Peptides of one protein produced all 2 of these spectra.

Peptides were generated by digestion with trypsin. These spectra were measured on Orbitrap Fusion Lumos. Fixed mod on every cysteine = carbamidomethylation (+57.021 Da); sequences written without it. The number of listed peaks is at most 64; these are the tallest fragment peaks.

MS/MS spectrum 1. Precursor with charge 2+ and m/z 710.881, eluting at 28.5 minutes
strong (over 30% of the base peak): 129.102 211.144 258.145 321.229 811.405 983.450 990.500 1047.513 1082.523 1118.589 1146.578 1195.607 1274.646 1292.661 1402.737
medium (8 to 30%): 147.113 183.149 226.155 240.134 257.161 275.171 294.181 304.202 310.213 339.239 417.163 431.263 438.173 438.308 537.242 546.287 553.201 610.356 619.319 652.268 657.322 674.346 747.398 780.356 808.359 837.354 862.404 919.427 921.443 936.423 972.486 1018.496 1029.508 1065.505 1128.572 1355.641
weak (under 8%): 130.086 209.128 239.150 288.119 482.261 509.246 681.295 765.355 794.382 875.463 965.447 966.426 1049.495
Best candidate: KPLVGDHQN[+0.9840]GVQK
Conf.: high, 99%
Identified fragments: y1-H2O at 129.10, y1-NH3 at 130.09, y1 at 147.11, internal PL-CO at 183.15, b2-NH3 at 209.13, internal PL at 211.14, b2 at 226.16, y2-H2O at 257.16, y2-NH3 at 258.15, y2 at 275.17, internal PLV at 310.21, b3-H2O at 321.23, b3 at 339.24, y4 at 431.26, internal GDHQ at 438.17, b4 at 438.31, internal PLVGD at 482.26, y5 at 546.29, b6 at 610.36, internal PLVGDH at 619.32, y6-NH3 at 657.32, y6 at 674.35, y7-NH3 at 794.38, y7 at 811.41, y9-H2O at 965.45, y9-NH3 at 966.43, b9-H2O at 972.49, y9 at 983.45, b9 at 990.50, b10-H2O at 1029.51, b10 at 1047.51, y10 at 1082.52, b11-H2O at 1128.57, y11 at 1195.61, b12 at 1274.65, y12 at 1292.66

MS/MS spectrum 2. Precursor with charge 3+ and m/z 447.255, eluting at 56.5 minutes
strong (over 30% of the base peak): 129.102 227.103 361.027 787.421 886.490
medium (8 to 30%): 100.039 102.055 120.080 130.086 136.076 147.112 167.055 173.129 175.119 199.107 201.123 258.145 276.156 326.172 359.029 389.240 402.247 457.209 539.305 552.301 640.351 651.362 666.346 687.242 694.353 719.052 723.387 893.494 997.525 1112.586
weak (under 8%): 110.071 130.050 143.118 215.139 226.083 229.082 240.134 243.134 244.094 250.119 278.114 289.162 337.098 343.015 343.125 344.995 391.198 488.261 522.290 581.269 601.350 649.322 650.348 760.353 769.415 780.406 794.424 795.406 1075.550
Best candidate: VKPEVFTHINR
Conf.: high, 99%
Identified fragments: immonium E at 102.06, immonium H at 110.07, immonium F at 120.08, y1 at 175.12, y2 at 289.16, internal PEV at 326.17, y3 at 402.25, y4 at 539.31, y5 at 640.35, y6-H2O at 769.42, y6 at 787.42, y7 at 886.49, y8-H2O at 997.53, y9 at 1112.59

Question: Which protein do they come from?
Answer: Uncharacterized protein (g.15095, A0A1B6FW22, Cuerna arida).

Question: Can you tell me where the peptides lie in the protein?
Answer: KPLVGDHQNGVQK (286-298), VKPEVFTHINR (320-330).

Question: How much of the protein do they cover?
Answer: 7% of the protein: 24 of 339 residues.